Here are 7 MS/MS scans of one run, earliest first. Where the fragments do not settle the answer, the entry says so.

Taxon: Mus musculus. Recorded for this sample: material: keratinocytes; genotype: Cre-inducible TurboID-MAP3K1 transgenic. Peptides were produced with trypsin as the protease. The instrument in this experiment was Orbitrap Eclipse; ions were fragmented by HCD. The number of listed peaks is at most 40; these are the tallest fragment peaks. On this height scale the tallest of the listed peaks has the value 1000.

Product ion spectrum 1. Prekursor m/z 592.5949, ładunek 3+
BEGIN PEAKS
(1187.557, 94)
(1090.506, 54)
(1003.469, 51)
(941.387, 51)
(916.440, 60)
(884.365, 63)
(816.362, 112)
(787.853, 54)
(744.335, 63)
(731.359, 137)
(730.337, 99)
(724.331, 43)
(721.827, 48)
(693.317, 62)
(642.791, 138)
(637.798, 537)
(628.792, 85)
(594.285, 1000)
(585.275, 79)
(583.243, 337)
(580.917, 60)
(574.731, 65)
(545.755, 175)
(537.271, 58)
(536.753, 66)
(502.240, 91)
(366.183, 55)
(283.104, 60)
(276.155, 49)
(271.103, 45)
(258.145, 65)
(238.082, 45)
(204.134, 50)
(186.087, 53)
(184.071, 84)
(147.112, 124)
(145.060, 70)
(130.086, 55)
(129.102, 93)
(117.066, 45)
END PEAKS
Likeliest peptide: GSGS[+27.9949]GQSPSSGQHGTGFGR
Conf.: 65%
Next best: GSGSGQS[+27.9949]PSSGQHGTGFGR 10%
The fragments leave the site open.
Labelled peaks, taking the likeliest candidate: 731.359 y7 | 366.183 y7++ | 916.440 y9 +GQ | 1003.469 y10 +S | 502.240 y10++ | 1090.506 y11 +S | 545.755 y11++ | 1187.557 y12 +P | 594.285 y12++ | 637.798 y13++ +S | 730.337 y15++ +GQ | 787.853 y16++ +S[+27.9949] | 816.362 y17++ +G | 145.060 b2 +GS | 536.753 y11-H2O++ | 585.275 y12-H2O++ | 628.792 y13-H2O++ | 693.317 y14-NH3++ | 721.827 y15-NH3++ | 184.071 b3-H2O | 117.066 a2 | 186.087 internal GQ

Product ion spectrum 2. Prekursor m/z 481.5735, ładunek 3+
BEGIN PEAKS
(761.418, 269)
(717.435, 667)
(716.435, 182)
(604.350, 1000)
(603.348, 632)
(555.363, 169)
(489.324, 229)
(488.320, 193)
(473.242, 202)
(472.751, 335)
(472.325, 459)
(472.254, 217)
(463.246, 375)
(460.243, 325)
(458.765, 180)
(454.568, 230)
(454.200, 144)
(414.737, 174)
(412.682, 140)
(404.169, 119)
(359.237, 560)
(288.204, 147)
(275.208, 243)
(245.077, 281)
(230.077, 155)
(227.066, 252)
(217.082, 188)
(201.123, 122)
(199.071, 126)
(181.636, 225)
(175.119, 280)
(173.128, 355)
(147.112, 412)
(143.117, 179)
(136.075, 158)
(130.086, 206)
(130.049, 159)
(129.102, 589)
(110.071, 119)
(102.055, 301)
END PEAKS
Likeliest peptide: KNH[+57.0215]EEEM[+15.9949]LALR
Conf.: 25%
Next best: KNHEEE[+57.0215]M[+15.9949]LALR 20%; KNHEE[+57.0215]EM[+15.9949]LALR 15%; KNHE[+57.0215]EEM[+15.9949]LALR 15%
The fragments leave the site open.
Labelled peaks, taking the likeliest candidate: 175.119 y1 +R | 288.204 y2 +L | 359.237 y3 +A | 472.325 y4 +L | 412.682 b6++ | 555.363 y5-CH4SO | 404.169 b6-NH3++ | 460.243 p-CH4SO+++ | 102.055 imm(E) | 110.071 imm(H)

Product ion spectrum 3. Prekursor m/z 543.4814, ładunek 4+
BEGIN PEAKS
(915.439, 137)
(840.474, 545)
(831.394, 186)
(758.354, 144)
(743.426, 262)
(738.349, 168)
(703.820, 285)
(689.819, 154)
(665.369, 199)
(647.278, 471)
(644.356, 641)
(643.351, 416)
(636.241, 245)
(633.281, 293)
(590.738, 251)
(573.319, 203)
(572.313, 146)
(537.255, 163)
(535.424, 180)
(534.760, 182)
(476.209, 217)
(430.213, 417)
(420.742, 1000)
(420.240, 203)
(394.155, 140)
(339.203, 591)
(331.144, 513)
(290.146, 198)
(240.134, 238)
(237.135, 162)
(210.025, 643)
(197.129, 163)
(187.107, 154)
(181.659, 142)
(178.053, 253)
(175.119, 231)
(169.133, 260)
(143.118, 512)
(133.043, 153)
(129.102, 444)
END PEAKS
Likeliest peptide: VHKEC[+57.0215]C[+57.0215]H[+57.0215]GDLLEC[+57.0215]ADDR
Conf.: 25%
Next best: VHKEC[+57.0215]C[+57.0215]HGD[+57.0215]LLEC[+57.0215]ADDR 20%; VHKE[+57.0215]C[+57.0215]C[+57.0215]HGDLLEC[+57.0215]ADDR 15%; VHK[+57.0215]EC[+57.0215]C[+57.0215]HGDLLEC[+57.0215]ADDR 5%
The fragments leave the site open.
Labelled peaks, taking the likeliest candidate: 175.119 y1 +R | 290.146 y2 +D | 476.209 y4 +AD | 636.241 y5 +C[+57.0215] | 237.135 b2 +VH | 590.738 b9++ | 394.155 b9+++ | 647.278 b10++ +L | 703.820 b11++ +L | 133.043 imm(C(cam))

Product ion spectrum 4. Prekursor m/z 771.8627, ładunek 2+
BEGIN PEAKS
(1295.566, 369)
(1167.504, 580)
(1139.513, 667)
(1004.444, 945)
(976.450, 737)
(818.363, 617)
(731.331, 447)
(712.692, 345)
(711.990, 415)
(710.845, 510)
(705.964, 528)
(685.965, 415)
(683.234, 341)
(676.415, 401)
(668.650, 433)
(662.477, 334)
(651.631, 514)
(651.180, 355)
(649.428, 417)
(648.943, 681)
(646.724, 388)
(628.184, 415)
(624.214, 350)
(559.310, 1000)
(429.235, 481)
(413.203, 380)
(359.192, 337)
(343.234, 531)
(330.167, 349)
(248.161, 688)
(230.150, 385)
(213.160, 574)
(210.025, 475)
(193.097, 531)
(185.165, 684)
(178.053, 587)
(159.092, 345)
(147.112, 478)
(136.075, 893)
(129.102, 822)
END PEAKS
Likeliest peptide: SRTEAE[+57.0215]SWYQTK
Conf.: 30%
Next best: SRTE[+57.0215]AESWYQTK 25%; [+57.0215]-SRTEAESWYQTK 5%
The fragments leave the site open.
Labelled peaks, taking the likeliest candidate: 147.112 y1 +K | 248.161 y2 +T | 731.331 b6 | 818.363 b7 +S | 1004.444 b8 +W | 1167.504 b9 +Y | 1295.566 b10 +Q | 129.102 y1-H2O | 230.150 y2-H2O | 359.192 y3-NH3 | 976.450 a8 | 1139.513 a9 | 136.075 imm(Y) | 159.092 imm(W)

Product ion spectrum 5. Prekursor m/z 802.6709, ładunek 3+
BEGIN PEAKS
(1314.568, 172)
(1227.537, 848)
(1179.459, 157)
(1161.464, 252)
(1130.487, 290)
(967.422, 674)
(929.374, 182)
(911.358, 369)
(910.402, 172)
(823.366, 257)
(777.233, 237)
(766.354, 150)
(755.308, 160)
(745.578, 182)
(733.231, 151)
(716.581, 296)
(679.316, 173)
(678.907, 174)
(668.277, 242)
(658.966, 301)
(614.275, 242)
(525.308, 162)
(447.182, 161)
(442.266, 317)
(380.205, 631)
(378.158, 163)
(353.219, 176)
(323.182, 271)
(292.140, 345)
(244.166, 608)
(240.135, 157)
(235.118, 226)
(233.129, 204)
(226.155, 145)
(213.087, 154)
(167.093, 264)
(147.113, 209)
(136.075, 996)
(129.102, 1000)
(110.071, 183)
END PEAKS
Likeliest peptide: [+57.0215]-HGSGSGQSSSYSPYGSGSGWSSSR
Conf.: 20%
Next best: H[+57.0215]GSGSGQSSSYSPYGSGSGWSSSR 15%
The fragments leave the site open.
Labelled peaks, taking the likeliest candidate: 679.316 y6 | 766.354 y7 +S | 823.366 y8 +G | 910.402 y9 +S | 967.422 y10 +G | 1130.487 y11 +Y | 1227.537 y12 +P | 614.275 y12++ | 1314.568 y13 +S | 668.277 b7 | 755.308 b8 +S | 378.158 b8++ | 929.374 b10 +SS | 1179.459 b12 +YS | 911.358 b10-H2O | 1161.464 b12-H2O | 167.093 a1 | 110.071 imm(H) | 136.075 imm(Y)

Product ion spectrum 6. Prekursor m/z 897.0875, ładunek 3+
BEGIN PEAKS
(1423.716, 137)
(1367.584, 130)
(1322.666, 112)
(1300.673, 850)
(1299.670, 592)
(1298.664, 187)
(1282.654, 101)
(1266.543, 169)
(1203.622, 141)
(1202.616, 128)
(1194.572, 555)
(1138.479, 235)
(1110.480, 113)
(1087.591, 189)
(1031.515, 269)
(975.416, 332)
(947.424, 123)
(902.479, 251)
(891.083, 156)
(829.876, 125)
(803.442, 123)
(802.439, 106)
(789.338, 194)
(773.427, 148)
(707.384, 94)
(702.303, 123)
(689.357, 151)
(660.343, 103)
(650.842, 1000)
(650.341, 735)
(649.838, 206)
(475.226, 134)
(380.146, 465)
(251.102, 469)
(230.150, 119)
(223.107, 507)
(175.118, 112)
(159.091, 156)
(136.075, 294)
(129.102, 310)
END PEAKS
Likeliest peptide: S[+27.9949]RTEAESWYQTKYEELQQTAGR
Conf.: 45%
Next best: SRT[+27.9949]EAESWYQTKYEELQQTAGR 25%; [+27.9949]-SRTEAESWYQTKYEELQQTAGR 15%
The fragments leave the site open.
Labelled peaks, taking the likeliest candidate: 175.118 y1 +R | 660.343 y6 | 773.427 y7 +L | 902.479 y8 +E | 1031.515 y9 +E | 1194.572 y10 +Y | 1322.666 y11 +K | 1423.716 y12 +T | 702.303 b6 | 789.338 b7 +S | 975.416 b8 +W | 1138.479 b9 +Y | 1266.543 b10 +Q | 1367.584 b11 +T | 829.876 b13++ +KY | 947.424 a8 | 1110.480 a9 | 891.083 p-H2O+++ | 136.075 imm(Y) | 159.091 imm(W)

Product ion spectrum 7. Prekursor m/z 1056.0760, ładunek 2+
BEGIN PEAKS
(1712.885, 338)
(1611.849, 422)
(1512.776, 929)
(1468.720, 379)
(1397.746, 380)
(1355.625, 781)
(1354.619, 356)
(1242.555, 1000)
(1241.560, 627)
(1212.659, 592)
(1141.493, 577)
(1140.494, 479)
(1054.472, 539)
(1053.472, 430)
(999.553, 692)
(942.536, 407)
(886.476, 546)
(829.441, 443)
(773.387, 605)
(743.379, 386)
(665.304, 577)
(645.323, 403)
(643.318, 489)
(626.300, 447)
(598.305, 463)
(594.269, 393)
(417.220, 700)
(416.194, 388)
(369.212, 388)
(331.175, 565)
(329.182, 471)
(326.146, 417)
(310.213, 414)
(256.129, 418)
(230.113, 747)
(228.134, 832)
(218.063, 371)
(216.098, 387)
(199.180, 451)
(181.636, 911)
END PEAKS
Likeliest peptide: no confident match